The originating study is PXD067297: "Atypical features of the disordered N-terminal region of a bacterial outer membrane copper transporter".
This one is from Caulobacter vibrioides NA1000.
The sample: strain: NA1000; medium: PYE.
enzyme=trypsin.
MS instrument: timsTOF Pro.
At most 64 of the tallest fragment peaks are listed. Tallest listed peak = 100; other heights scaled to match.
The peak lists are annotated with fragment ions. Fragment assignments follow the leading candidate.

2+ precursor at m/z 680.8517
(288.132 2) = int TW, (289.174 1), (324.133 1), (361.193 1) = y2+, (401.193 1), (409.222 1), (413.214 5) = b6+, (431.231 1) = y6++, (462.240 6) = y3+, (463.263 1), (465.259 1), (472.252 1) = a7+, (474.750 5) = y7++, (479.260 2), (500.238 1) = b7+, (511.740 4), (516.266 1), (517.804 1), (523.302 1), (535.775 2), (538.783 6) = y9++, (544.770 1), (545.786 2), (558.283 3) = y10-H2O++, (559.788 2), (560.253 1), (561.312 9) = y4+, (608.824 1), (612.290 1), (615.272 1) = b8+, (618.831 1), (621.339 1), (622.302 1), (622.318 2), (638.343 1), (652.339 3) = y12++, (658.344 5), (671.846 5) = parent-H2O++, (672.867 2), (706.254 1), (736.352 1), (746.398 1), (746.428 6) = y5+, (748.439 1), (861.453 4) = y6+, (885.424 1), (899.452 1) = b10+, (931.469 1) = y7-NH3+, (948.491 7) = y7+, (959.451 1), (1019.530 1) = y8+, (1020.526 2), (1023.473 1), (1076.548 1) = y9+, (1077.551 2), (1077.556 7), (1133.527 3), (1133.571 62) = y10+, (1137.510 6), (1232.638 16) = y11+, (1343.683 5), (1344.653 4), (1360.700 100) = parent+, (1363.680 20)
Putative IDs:
1) GAVGGASDK[Carbamidomethyl]VTWR	0.90
Modifications: carbamidomethylation on K9
Formula: C58H93N19O19
Calculated mass: 1359.6895 Da
Precursor error: -0.5 ppm
Matched intensity: 71%
Bond coverage: 11 of 12
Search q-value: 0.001
Protein: Vitamin B12 receptor (CCNA_01826, A0A0H3C7I0)
Location: 193-205
Precursor neutral mass: 1359.689 Da
Order not fixed by the main ion series: W12-R13